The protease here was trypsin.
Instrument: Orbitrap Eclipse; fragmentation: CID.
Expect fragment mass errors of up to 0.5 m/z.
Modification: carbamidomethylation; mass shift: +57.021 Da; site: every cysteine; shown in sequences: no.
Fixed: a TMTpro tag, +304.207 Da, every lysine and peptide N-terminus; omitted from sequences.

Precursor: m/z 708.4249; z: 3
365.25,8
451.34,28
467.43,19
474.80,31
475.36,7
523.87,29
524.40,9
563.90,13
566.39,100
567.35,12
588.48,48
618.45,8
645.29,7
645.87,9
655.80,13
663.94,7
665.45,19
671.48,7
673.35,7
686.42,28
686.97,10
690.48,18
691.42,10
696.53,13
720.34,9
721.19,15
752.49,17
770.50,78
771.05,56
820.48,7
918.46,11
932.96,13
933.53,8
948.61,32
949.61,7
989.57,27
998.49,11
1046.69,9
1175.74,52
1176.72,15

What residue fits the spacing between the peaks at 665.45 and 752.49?
The step is 87.04; serine (S) has residue mass 87.03 and matches it.

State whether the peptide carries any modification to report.
No reportable modification.

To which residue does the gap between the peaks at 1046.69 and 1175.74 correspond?
The observed gap, 129.05, agrees with the residue mass of glutamate (E), 129.04.

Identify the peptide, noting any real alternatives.
TVPAFLLEPVSVDK, probability 99%

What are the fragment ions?
y1 (451.34), b6²⁺ (467.43), y6²⁺ (474.80), b7²⁺ (523.87), y2 (566.39), y2 M+1 (567.35), b8²⁺ (588.48), y3 (665.45), b4 (673.35), b10²⁺ (686.42), b11-H2O²⁺ (721.19), y4 (752.49), b12-H2O²⁺ (770.50), b5 (820.48), b6 (933.53), y6 (948.61), y6 M+1 (949.61), b7 (1046.69), b8 (1175.74), b8 M+1 (1176.72)

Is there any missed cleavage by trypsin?
No missed sites.

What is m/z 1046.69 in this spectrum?
m/z 1046.69 represents b7, namely the first 7 residues (TVPAFLL), charge 1+.

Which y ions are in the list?
y1, y2, y3, y4 and y6.

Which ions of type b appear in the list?
b4, b5, b6, b7, b8 and b10.